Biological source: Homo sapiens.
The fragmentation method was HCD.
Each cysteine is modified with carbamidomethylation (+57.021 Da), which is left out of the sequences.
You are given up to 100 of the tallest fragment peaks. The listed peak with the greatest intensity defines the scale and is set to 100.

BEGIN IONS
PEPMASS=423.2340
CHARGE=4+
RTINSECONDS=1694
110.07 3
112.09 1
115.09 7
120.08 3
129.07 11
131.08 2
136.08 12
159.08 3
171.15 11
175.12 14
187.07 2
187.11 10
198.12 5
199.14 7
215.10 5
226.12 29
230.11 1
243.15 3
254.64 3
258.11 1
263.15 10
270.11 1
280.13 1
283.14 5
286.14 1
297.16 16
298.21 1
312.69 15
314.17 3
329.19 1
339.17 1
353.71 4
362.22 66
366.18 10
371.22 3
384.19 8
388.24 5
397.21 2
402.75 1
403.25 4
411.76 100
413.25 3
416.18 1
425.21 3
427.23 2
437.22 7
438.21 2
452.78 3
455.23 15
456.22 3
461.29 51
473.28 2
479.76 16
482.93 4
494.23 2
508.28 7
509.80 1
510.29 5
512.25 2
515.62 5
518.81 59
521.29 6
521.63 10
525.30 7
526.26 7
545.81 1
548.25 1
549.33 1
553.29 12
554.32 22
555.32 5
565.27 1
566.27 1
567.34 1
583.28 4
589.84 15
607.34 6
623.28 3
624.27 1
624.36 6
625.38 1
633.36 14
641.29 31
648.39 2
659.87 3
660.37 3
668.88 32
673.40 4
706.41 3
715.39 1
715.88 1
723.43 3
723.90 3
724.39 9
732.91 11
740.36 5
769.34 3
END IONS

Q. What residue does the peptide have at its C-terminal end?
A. Arginine (R).

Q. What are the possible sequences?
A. GAPQASAADVVVVHGRR
Est. probability: 99%

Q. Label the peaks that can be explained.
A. Imm-H at 110.07; Imm-R-NH3 at 112.09; b2 at 129.07; int. AS-CO at 131.08; int. AS at 159.08; int. VV-CO at 171.15; y1 at 175.12; int. AD at 187.07; int. DV-CO at 187.11; a3 at 198.12; int. VV at 199.14; int. DV at 215.10; b3 at 226.12; int. ASA at 230.11; y4-NH3++ at 254.64; int. AAD at 258.11; y4++ at 263.15; int. ADV at 286.14; int. APQ at 297.16; int. VVV at 298.21; y5++ at 312.69; int. DVV at 314.17; y6-NH3++ at 353.71; y6++ at 362.22; y3-NH3 at 371.22; int. PQAS at 384.19; y3 at 388.24; y7-NH3++ at 403.25; y7++ at 411.76; b5 at 425.21; y8-NH3++ at 452.78; int. PQASA at 455.23; y8++ at 461.29; b6-H2O at 494.23; y4-NH3 at 508.28; y9-H2O++ at 509.80; y9-NH3++ at 510.29; b6 at 512.25; y9++ at 518.81; y15+++ at 521.29; y15+++ iso1 at 521.63; y4 at 525.30; int. PQASAA at 526.26; y10-NH3++ at 545.81; y10++ at 554.32; b7-H2O at 565.27; b7 at 583.28; y11++ at 589.84; y5-NH3 at 607.34; y12++ at 633.36; y13-H2O++ at 659.87; y13-NH3++ at 660.37; y13++ at 668.88; y6-NH3 at 706.41; y6 at 723.43; y14-H2O++ at 723.90; y14-NH3++ at 724.39; y14++ at 732.91; b9 at 769.34

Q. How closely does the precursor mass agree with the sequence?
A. Theory gives m/z 423.2340; the error is then -0.1 ppm.

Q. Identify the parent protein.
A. 3-ketoacyl-CoA thiolase, peroxisomal (ACAA1, P09110), residues 29 to 45.

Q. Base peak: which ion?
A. The ion y7++ gives the peak at m/z 411.76; it corresponds to the last 7 residues (VVVHGRR), charge 2+.